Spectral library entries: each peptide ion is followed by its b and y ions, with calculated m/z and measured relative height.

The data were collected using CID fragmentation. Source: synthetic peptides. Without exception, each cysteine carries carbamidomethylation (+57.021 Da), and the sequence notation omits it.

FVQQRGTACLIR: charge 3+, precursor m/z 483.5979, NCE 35
175.119: 1 [y1]
201.147: 1 [y3^2+]
247.144: 16 [b2]
281.163: 1 [y4^2+]
288.203: 2 [y2]
316.681: 1 [y5^2+]
330.185: 2 [b5^2+]
358.696: 1 [b6^2+]
367.205: 1 [y6^2+]
375.203: 4 [b3]
395.716: 10 [y7^2+]
409.219: 3 [b7^2+]
444.738: 3 [b8^2+]
473.766: 3 [y8^2+]
503.261: 1 [b4]
524.753: 2 [b9^2+]
537.795: 14 [y9^2+]
561.318: 6 [y4]
581.295: 3 [b10^2+]
601.825: 100 [y10^2+]
632.355: 5 [y5]
637.837: 1 [b11^2+]
651.359: 12 [y11^2+]
659.362: 1 [b5]
716.384: 1 [b6]
733.403: 1 [y6]
790.424: 1 [y7]
817.432: 1 [b7]
888.469: 1 [b8]
946.525: 1 [y8]
1048.499: 1 [b9]
1161.583: 1 [b10]
1274.667: 1 [b11]

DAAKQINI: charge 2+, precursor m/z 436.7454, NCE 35
132.102: 12 [y1]
187.071: 41 [b2]
246.145: 51 [y2]
257.635: 1 [b5^2+]
258.108: 17 [b3]
308.195: 1 [y5^2+]
314.177: 2 [b6^2+]
343.713: 5 [y6^2+]
359.229: 5 [y3]
371.198: 68 [b7^2+]
379.232: 3 [y7^2+]
386.203: 4 [b4]
487.287: 7 [y4]
514.262: 6 [b5]
615.382: 38 [y5]
627.346: 91 [b6]
686.420: 72 [y6]
741.389: 100 [b7]
757.457: 1 [y7]

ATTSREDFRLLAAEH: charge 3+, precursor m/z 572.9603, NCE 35
173.092: 1 [b2]
259.140: 1 [b5^2+]
274.140: 1 [b3]
285.119: 1 [y2]
323.661: 1 [b6^2+]
327.184: 1 [y6^2+]
356.156: 1 [y3]
381.175: 1 [b7^2+]
405.235: 1 [y7^2+]
427.194: 1 [y4]
454.709: 1 [b8^2+]
478.769: 100 [y8^2+]
517.273: 1 [b5]
532.760: 1 [b9^2+]
536.283: 1 [y9^2+]
540.278: 1 [y5]
589.302: 1 [b10^2+]
600.804: 1 [y10^2+]
645.844: 2 [b11^2+]
646.315: 2 [b6]
653.362: 1 [y6]
678.855: 1 [y11^2+]
681.362: 2 [b12^2+]
716.881: 6 [b13^2+]
722.371: 1 [y12^2+]
761.342: 44 [b7]
772.894: 2 [y13^2+]
781.402: 48 [b14^2+]
809.463: 1 [y7]
908.411: 1 [b8]
956.531: 1 [y8]
1064.512: 1 [b9]
1290.680: 1 [b11]